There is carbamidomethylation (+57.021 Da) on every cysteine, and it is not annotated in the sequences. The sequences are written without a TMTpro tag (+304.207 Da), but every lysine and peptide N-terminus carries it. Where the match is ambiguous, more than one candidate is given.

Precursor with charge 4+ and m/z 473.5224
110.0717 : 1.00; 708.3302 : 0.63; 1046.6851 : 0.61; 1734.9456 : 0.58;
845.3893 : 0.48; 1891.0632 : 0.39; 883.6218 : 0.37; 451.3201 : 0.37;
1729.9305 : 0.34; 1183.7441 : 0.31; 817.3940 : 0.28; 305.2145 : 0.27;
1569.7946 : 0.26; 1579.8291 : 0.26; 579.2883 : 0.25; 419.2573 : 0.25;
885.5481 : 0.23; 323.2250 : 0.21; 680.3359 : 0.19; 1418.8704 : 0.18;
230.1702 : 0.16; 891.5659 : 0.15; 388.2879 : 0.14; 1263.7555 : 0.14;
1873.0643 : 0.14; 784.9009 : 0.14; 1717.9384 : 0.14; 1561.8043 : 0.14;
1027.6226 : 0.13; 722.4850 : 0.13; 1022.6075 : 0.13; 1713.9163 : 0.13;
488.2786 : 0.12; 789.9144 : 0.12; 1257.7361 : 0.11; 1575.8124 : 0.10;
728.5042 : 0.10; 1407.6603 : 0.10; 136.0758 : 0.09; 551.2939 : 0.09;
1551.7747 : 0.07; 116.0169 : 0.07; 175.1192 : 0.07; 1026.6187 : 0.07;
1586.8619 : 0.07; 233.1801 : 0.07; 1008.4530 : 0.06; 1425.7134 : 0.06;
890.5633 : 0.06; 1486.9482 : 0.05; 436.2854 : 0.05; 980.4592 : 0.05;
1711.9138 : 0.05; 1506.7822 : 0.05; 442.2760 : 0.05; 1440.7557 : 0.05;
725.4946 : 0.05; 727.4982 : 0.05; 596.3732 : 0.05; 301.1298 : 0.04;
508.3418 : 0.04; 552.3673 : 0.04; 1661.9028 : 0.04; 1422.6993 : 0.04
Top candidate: NCEHYKK, 99%
Modified residues: only the fixed ones; Elemental formula: C65[13C]21H138N16[15N]6O22S; Calculated mass: 1890.0603 Da; Share of listed intensity explained: 52%; Cleavages seen: 6 of 6; From protein: Serum albumin B-like (LOC112542815, A0A9F5J8J5); Protein positions: 142-148; Organism: Python bivittatus; Order not fixed by the main ion series: none
Marked peaks:
imm H: 110.0717
imm Y: 136.0758
int(HY): 301.1298
whole tag: 305.2145
b1: 419.2573
y1: 451.3201
a2: 551.2939
b2: 579.2883
int(YK): 596.3732
a3: 680.3359
b3: 708.3302
a4: 817.3940
b4: 845.3893
y2: 883.6218
a5: 980.4592
b5: 1008.4530
y3: 1046.6851
y4: 1183.7441
b6: 1440.7557
p: 1891.0632

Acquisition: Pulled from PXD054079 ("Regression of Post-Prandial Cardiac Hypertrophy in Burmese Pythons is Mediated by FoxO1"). Taxonomy: Python bivittatus. Recorded for this sample: material: heart ventricle tissue; mixed: pooled feeding timepoints (TMT multiplex). Protease used: trypsin. Instrument for these spectra: Q Exactive HF-X. These are deconvoluted peaks, so an ion of higher charge, the precursor included, can appear at its 1+ m/z.